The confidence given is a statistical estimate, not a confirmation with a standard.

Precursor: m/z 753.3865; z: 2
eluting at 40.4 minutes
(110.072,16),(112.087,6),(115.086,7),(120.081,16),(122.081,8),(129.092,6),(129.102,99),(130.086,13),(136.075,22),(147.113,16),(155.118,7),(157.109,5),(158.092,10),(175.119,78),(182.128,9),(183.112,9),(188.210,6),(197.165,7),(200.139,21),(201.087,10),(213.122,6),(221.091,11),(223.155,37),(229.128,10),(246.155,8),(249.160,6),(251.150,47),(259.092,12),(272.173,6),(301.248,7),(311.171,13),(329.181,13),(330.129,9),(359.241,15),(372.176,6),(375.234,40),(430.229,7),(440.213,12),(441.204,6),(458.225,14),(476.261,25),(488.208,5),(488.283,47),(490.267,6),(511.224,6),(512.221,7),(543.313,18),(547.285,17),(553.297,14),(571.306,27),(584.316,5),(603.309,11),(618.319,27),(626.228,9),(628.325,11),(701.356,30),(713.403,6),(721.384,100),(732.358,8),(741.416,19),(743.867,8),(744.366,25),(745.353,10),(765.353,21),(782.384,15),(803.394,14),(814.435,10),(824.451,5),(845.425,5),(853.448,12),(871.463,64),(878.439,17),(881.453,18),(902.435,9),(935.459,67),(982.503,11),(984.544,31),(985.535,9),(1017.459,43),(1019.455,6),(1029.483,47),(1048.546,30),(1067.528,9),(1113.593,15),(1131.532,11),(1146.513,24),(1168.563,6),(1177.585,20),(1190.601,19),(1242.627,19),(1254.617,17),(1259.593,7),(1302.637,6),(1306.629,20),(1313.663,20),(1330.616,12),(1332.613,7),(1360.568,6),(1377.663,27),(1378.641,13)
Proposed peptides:
#1 KAEELGLM(ox)AGDTVR, 99%
Mods: oxidation on M8
Formula: C62H108N18O23S
Calculated mass: 1504.7555 Da
Mass error: +1.9 ppm
Explained intensity: 51%
Cleavages seen: 11 of 13
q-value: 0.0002
Precursor neutral mass: 1504.758 Da
Matched peaks: 721.384 = precursor-CH4SO^2, 175.119 = y1, 935.459 = y9, 871.463 = y9-CH4SO, 375.234 = y3, 984.544 = y10-CH4SO, 701.356 = y7-CH4SO, 1048.546 = y10, 1377.663 = y13, 618.319 = y6, 571.306 = b5, 765.353 = y7, 200.139 = b2, 1313.663 = y13-CH4SO, 1306.629 = y12, 1177.585 = y11, 741.416 = b7, 1242.627 = y12-CH4SO, 543.313 = a5, 547.285 = y5, 878.439 = y8, 1113.593 = y11-CH4SO, 458.225 = b4, 553.297 = b5-H2O, 329.181 = b3, 311.171 = b3-H2O, 440.213 = b4-H2O, 1131.532 = b11, 628.325 = b6, 158.092 = y1-NH3, 814.435 = y8-CH4SO, 330.129 = internal AEE, 183.112 = b2-NH3, 1067.528 = b11-CH4SO, 182.128 = b2-H2O, 430.229 = a4, 372.176 = internal EEL, 112.087 = imm(R-NH3), 157.109 = y1-H2O, 824.451 = b8-CH4SO

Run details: Sample details: method: Q Exactive HF. Digestion was done with trypsin. Tandem mass spectra were obtained by HCD.